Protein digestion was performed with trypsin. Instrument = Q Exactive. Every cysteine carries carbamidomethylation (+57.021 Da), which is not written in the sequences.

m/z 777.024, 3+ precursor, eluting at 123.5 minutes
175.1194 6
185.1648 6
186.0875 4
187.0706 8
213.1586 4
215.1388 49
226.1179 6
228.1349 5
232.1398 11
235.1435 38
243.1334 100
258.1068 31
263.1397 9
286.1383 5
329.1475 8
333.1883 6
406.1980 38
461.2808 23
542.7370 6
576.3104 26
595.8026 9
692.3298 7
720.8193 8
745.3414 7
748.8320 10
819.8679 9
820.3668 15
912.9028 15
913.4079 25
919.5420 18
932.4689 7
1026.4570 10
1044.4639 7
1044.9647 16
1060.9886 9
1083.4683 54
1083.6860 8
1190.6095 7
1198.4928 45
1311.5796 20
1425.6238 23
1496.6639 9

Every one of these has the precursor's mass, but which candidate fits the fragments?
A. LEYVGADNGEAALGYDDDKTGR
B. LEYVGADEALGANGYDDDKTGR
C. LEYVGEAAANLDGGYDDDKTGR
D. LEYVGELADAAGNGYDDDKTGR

C = LEYVGEAAANLDGGYDDDKTGR.

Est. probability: 99%
Fragment annotation: 175.12: y1, 186.09: int AN, 187.07: int GE, 215.14: a2, 228.13: int NL, 232.14: y2, 235.14: int YV-CO, 243.13: b2, 258.11: int GEA, 263.14: int YV, 286.14: int VGE, 329.15: int GEAA, 333.19: y3, 406.20: b3, 461.28: y4, 576.31: y5, 748.83: y14++, 819.87: y16++, 820.37: y16++ isotope, 912.90: y18++, 913.41: y18++ isotope, 1026.46: y9, 1083.47: y10, 1198.49: y11, 1311.58: y12, 1425.62: y13, 1496.66: y14